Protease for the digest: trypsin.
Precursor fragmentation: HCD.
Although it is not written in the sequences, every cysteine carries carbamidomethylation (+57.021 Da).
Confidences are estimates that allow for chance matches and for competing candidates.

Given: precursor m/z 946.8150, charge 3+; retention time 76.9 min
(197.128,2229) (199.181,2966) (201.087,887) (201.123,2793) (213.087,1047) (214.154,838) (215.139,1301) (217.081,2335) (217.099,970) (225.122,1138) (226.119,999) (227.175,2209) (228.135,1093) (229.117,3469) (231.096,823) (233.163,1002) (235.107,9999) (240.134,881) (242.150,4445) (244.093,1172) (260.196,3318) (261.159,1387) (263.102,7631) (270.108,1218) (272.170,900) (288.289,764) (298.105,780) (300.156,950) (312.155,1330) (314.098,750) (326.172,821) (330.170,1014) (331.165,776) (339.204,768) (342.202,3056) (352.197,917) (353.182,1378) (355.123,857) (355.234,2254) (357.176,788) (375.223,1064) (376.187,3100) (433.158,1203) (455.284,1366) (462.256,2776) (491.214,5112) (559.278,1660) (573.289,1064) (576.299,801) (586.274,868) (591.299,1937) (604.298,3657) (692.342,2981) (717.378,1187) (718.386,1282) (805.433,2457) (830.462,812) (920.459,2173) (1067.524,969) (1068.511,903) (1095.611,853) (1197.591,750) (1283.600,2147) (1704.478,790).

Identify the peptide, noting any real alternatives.
DFLDILLQLQADGLSEFDLTESDLK
Match probability: 99%
Alternatives: none found

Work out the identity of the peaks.
260.196 → y2
375.223 → y3
462.256 → y4
591.299 → y5
692.342 → y6
805.433 → y7
920.459 → y8
1067.524 → y9
1283.600 → y11
263.102 → b2
376.187 → b3
491.214 → b4
604.298 → b5
717.378 → b6
830.462 → b7
573.289 → y5-18
235.107 → a2
576.299 → a5
197.128 → int. LT-18
199.181 → int. IL-28
201.123 → int. LS
213.087 → int. TE-18
214.154 → int. LQ-28
215.139 → int. LT
217.081 → int. SE
227.175 → int. IL
229.117 → int. LD
231.096 → int. TE
233.163 → int. FL-28
242.150 → int. LQ
244.093 → int. ADG
261.159 → int. FL
342.202 → int. LDI
355.234 → int. LLQ
357.176 → int. ADGL
433.158 → int. TESD
455.284 → int. LDIL

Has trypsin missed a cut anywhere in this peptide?
None.

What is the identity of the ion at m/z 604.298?
The ion b5 accounts for m/z 604.298: the first 5 residues (DFLDI), charge 1+.

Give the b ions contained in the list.
b2, b3, b4, b5, b6 and b7.

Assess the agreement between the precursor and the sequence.
The m/z calculates to 946.8147, so the error is +0.3 ppm.